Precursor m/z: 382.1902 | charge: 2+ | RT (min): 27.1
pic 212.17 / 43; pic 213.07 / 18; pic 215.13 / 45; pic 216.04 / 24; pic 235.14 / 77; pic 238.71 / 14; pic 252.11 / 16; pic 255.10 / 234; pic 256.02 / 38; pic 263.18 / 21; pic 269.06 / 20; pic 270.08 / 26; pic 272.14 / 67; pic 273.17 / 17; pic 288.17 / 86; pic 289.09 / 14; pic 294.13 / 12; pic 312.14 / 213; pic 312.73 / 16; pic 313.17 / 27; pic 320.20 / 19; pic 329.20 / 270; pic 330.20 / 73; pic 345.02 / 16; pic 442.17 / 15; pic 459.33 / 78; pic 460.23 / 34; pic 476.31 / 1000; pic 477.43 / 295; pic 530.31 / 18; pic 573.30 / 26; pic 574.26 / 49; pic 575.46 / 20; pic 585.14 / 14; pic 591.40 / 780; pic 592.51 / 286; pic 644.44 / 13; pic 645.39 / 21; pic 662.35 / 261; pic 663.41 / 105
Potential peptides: {"TADFGPR": "almost certain, 99%"}
Modifications: none | Molecular formula: C33H50N10O11 | Explained intensity: 86% | Bonds covered: 5 of 6 | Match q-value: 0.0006 | Measured neutral mass: 762.366 Da | Stretches of unproven order: P6-R7
Assignments:
mz,ion
272.14,y2
329.20,y3
476.31,y4
591.40,y5
662.35,y6
288.17,b3
255.10,y2-NH3
312.14,y3-NH3
459.33,y4-NH3
573.30,y5-H2O
574.26,y5-NH3
645.39,y6-NH3
270.08,b3-H2O
477.43,y4 isotope
575.46,y5-NH3 isotope
592.51,y5 isotope
663.41,y6 isotope

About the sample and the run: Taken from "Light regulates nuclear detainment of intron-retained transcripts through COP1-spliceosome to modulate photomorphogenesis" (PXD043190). Sample from Arabidopsis thaliana. The sample: genotype: DCS6 overexpression (YFP tag); treatment: immunoprecipitation bait DCS6 (YFP tag). Peptides were generated by digestion with trypsin. The measurements used Orbitrap Fusion as the mass spectrometer and HCD for fragmentation. Fragment tolerance: 0.5 m/z.